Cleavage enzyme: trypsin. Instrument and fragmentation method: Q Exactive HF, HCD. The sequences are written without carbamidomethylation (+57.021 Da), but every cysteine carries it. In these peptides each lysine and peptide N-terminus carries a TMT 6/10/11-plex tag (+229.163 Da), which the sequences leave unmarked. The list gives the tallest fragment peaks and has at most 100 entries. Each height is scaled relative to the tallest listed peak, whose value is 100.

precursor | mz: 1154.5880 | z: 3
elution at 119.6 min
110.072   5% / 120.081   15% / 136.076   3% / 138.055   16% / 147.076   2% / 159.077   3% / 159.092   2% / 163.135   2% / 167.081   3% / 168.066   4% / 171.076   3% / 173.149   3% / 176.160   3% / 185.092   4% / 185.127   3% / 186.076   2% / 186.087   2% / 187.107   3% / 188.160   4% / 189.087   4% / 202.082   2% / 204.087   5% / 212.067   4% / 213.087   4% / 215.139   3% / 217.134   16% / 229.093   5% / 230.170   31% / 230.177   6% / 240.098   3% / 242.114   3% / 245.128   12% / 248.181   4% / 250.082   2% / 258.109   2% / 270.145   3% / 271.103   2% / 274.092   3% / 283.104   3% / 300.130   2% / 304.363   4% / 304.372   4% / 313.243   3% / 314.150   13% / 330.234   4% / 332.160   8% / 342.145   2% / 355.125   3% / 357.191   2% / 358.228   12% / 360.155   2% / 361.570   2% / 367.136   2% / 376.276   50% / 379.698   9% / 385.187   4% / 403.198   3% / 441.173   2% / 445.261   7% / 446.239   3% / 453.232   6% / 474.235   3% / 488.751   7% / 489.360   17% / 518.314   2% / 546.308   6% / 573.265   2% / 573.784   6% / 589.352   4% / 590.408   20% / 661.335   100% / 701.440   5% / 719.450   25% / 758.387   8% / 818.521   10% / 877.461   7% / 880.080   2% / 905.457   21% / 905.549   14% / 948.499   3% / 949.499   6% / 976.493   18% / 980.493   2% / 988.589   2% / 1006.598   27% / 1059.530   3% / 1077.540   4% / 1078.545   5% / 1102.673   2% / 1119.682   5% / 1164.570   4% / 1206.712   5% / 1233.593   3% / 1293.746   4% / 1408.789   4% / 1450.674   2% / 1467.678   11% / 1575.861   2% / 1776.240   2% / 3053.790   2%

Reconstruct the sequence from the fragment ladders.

The neutral mass calculated from the precursor m/z 1154.5880 and charge 3+ is 3460.742 Da.

y series, read from the C-terminus, beginning at water plus a proton (19.018):
y1 376.276: +357.258 = K(+229.16)
y2 489.360: +113.084 = L/I
y3 590.408: +101.048 = T
y4 719.450: +129.042 = E
y5 818.521: +99.071 = V
y6 905.549: +87.028 = S
y7 1006.598: +101.049 = T
y8 1119.682: +113.084 = L/I
y9 1206.712: +87.030 = S
y10 1293.746: +87.034 = S
MH+ exceeds the last y ion by 2168.00, corresponding to a stretch of undetermined residues

From a start of one proton (1.007), the b ions read from the N-terminal end:
b1 358.228: +357.221 = Q with the terminal +229.16
b2 445.261: +87.033 = S
b3 546.308: +101.047 = T
b4 661.335: +115.027 = D
b5 758.387: +97.052 = P
b6 905.457: +147.070 = F
b7 976.493: +71.036 = A
b8 1077.540: +101.047 = T
b9 1164.570: +87.030 = S
b? 1467.678: +303.108 = a stretch of undetermined residues

Between the cleavages of b 1467.678 and y 1293.746, by the precursor mass: 701.33 = a stretch of undetermined residues

That gives QSTDPFATS[gap 303.108][gap 701.33]SSLTSVETLK; these steps do not settle the rest. L = Leu or Ile.

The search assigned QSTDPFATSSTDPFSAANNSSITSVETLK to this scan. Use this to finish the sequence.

The gap of 303.108 is STD, calculated 303.107.
The gap of 701.33 is PFSAANN, calculated 701.313.
Its calculated mass is 3460.725 Da, and the precursor gives 3460.742.

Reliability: 0.99
Peak identities: 120.081 (imm F), 159.077 (SA internal), 171.076 (ST-H2O internal), 185.092 (DP-CO internal), 186.087 (AN internal), 187.107 (SV internal), 189.087 (ST internal), 202.082 (NS internal), 213.087 (DP internal), 215.139 (IT internal), 217.134 (PF-CO internal), 229.093 (NN internal), 230.170 (cleaved tag), 245.128 (PF internal), 300.130 (ANN internal), 314.150 (PFS-H2O internal), 330.234 (a1), 332.160 (PFS internal), 358.228 (b1), 360.155 (DPF internal), 376.276 (y1), 403.198 (PFSA internal), 445.261 (b2), 474.235 (PFSAA internal), 489.360 (y2), 518.314 (a3), 546.308 (b3), 590.408 (y3), 661.335 (b4), 701.440 (y4-H2O), 719.450 (y4), 758.387 (b5), 818.521 (y5), 877.461 (a6), 905.457 (b6), 905.549 (y6), 948.499 (a7), 949.499 (y16(2+)), 976.493 (b7), 988.589 (y7-H2O), 1006.598 (y7), 1059.530 (b8-H2O), 1077.540 (b8), 1078.545 (b8+i), 1119.682 (y8), 1164.570 (b9), 1206.712 (y9), 1233.593 (b10-H2O), 1293.746 (y10), 1467.678 (b12)